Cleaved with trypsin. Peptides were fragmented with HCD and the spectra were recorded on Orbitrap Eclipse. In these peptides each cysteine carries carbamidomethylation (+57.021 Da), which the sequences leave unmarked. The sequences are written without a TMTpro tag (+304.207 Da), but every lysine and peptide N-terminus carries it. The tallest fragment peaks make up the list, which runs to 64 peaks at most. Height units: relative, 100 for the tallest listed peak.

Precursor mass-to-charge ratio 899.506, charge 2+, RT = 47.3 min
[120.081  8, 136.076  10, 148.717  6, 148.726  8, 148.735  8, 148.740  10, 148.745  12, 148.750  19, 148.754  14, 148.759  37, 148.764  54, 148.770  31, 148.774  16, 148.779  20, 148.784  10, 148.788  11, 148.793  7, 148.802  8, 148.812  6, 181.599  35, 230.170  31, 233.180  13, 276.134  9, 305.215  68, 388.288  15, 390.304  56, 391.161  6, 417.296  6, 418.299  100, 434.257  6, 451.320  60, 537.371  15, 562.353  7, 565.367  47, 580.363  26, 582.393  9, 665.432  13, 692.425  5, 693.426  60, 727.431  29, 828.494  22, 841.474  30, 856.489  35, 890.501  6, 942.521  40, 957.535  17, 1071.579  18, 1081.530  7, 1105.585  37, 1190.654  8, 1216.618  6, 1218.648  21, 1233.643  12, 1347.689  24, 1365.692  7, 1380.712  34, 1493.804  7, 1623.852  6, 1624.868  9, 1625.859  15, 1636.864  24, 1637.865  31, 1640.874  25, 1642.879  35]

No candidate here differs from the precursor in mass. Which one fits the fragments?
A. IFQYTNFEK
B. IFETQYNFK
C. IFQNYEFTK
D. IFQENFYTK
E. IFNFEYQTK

A, peptide IFQYTNFEK.

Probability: 0.99
Annotation: 120.081: imm(F); 136.076: imm(Y); 276.134: int. FQ; 305.215: tag ion; 390.304: a1; 391.161: int. NFE; 418.299: b1; 451.320: y1; 537.371: a2; 562.353: y2-18; 565.367: b2; 580.363: y2; 665.432: a3; 693.426: b3; 727.431: y3; 828.494: a4; 841.474: y4; 856.489: b4; 890.501: precursor-18^2; 942.521: y5; 957.535: b5; 1071.579: b6; 1105.585: y6; 1190.654: a7; 1216.618: y7-17; 1218.648: b7; 1233.643: y7; 1347.689: b8; 1380.712: y8